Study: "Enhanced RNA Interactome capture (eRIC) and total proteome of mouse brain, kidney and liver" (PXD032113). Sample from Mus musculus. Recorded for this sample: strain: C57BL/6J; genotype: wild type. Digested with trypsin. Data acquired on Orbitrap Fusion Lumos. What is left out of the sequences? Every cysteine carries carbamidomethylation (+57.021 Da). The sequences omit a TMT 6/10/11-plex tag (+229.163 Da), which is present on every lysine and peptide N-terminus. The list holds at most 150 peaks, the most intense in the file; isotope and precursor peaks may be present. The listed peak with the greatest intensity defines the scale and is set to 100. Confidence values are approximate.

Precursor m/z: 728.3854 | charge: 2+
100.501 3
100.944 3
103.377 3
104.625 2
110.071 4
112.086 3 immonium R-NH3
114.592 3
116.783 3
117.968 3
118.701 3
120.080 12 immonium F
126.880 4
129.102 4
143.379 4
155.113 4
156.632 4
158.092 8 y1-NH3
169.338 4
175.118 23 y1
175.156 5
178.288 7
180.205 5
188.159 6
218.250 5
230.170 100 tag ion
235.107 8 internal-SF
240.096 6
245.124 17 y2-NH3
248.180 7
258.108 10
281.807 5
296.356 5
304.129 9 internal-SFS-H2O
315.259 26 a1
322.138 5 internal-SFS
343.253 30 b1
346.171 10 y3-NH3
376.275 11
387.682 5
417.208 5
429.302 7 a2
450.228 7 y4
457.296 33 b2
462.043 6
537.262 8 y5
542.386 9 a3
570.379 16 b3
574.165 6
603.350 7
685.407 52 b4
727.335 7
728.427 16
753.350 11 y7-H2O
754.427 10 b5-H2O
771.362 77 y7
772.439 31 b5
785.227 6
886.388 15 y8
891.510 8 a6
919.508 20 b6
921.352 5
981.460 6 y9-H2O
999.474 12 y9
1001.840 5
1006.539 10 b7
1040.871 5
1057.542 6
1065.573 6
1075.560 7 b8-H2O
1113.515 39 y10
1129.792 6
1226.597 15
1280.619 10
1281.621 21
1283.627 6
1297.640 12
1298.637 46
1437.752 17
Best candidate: LNLDSFSSTSR (high, 99%)
Modified residues: only the fixed ones; Chemical formula: C59[13C]4H103N16[15N]O22; Calculated monoisotopic mass: 1454.7568 Da; Cleavages seen: 8 of 10; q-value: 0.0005; Protein match: Protein transport protein Sec16A (Sec16a, E9QAT4); Protein positions: 390-400; Protein's organism: Mus musculus